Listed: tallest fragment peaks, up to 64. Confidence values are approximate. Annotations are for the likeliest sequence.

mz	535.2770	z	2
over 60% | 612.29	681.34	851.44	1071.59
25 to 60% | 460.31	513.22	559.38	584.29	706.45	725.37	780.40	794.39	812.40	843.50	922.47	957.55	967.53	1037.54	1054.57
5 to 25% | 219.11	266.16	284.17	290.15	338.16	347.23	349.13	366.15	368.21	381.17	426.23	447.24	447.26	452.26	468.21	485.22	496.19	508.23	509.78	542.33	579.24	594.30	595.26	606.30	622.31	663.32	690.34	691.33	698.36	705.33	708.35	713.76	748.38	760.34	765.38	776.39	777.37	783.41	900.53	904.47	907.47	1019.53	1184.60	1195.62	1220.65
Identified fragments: b2 (219.11), y2-H2O (266.16), y2 (284.17), b3 (290.15), y7++ (426.23), y3 (447.24), y4 (594.30), y5-H2O (663.32), y5 (681.34), y6 (780.40), y7 (851.44), y8-H2O (904.47), y8 (922.47)
Plausible peptides:
1. FAAVSFYHK	0.99
Molecular formula: C53H72N12O12
Theoretical neutral mass: 1068.5393 Da
Precursor error: +0.2 ppm
Organism: Mus musculus
Measured neutral mass: 1068.539 Da

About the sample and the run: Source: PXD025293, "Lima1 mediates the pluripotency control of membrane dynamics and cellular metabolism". Material from Mus musculus was analysed. Recorded for this sample: treatment: proximity-dependent biotinylation of Lima1 interactors; extract: anti-biotin antibody enrichment of biotinylated peptides. The protease used was trypsin. Instrument of acquisition: timsTOF Pro. Where isotope peaks gave a fragment's charge, it was converted to its singly charged m/z.